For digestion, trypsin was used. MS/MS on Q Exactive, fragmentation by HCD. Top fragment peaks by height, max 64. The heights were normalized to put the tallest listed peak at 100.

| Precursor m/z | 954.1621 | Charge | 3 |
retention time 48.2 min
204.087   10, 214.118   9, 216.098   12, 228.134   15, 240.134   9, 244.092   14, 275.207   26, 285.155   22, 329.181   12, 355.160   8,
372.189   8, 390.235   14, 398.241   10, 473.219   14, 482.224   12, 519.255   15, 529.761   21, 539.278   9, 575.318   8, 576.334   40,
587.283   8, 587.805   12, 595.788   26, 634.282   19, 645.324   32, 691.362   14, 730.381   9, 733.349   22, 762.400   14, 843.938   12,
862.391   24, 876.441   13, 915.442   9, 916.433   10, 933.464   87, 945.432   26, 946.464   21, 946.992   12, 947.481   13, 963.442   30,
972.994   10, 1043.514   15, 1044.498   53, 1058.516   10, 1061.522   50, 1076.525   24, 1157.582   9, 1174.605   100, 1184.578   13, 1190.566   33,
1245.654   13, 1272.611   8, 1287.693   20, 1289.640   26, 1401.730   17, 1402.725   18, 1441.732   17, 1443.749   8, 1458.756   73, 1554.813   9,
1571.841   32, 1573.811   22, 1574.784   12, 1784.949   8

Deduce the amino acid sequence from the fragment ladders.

The precursor sits at m/z 954.1621 with charge 3+, so the neutral mass is 2859.464 Da.

y ladder, starting at 19.018 for water plus a proton, read from the C-terminus:
y2 275.207: +256.189 = possibly K + K
y3 390.235: +115.028 = D
y(n) 576.334: +186.099 = a gap that fits W, or S + V (order open)
y(n) 691.362: +115.028 = D
y(n) 762.400: +71.038 = A
y(n) 876.441: +114.041 = N
y(n) 933.464: +57.023 = G
y(n) 1061.522: +128.058 = Q
y(n) 1174.605: +113.083 = L/I
y(n) 1287.693: +113.088 = L/I
y(n) 1401.730: +114.037 = N
y(n) 1458.756: +57.026 = G
y(n) 1571.841: +113.085 = L/I
y(n) 1784.949: +213.108 = a gap that fits G + R, or N + V (order open)
Taking the last y ion from MH+ leaves 1075.52 = an unassigned stretch

The b ladder begins at 1.007 (a proton) and is read from the N-terminus:
b2 244.092: +243.085 = a gap that fits D + Q, or E + N, or G + W (order open)
b3 372.189: +128.097 = K
b4 519.255: +147.066 = F
b5 634.282: +115.027 = D
b6 733.349: +99.067 = V
b7 862.391: +129.042 = E
b8 963.442: +101.051 = T
b9 1076.525: +113.083 = L/I
b10 1190.566: +114.041 = N
b11 1289.640: +99.074 = V
b12 1402.725: +113.085 = L/I

Result: (243.085 Da)KFDVETLNVLGNLLQGNAD(186.099 Da)D(256.189 Da), incomplete where a mass is shown. Read L as L or I.

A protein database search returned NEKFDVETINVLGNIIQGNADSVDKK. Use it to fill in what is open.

NE accounts for the 243.085 gap (calc. 243.086).
SV accounts for the 186.099 gap (calc. 186.100).
KK accounts for the 256.189 gap (calc. 256.190).
Its calculated mass is 2859.461 Da, and the precursor gives 2859.464.

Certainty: 0.99
Fragment matches:
  214.118 int. NV
  216.098 a2
  228.134 int. IN
  244.092 b2
  275.207 y2
  285.155 int. LGN
  329.181 int. TIN
  355.160 b3-NH3
  372.189 b3
  390.235 y3
  398.241 int. LGNI
  473.219 b8-H2O++
  482.224 b8++
  519.255 b4
  529.761 b9-H2O++
  576.334 y5
  587.805 y11++
  595.788 b10++
  634.282 b5
  645.324 b11++
  691.362 y6
  730.381 b13++
  733.349 b6
  762.400 y7
  843.938 b15++
  862.391 b7
  876.441 y8
  916.433 y9-NH3
  933.464 y9
  945.432 b8-H2O
  963.442 b8
  1043.514 y10-H2O
  1044.498 y10-NH3
  1058.516 b9-H2O
  1061.522 y10
  1076.525 b9
  1157.582 y11-NH3
  1174.605 y11
  1190.566 b10
  1272.611 b11-NH3
  1287.693 y12
  1289.640 b11
  1401.730 y13
  1402.725 b12
  1441.732 b13-H2O
  1458.756 y14
  1554.813 y15-NH3
  1571.841 y15
  1784.949 y17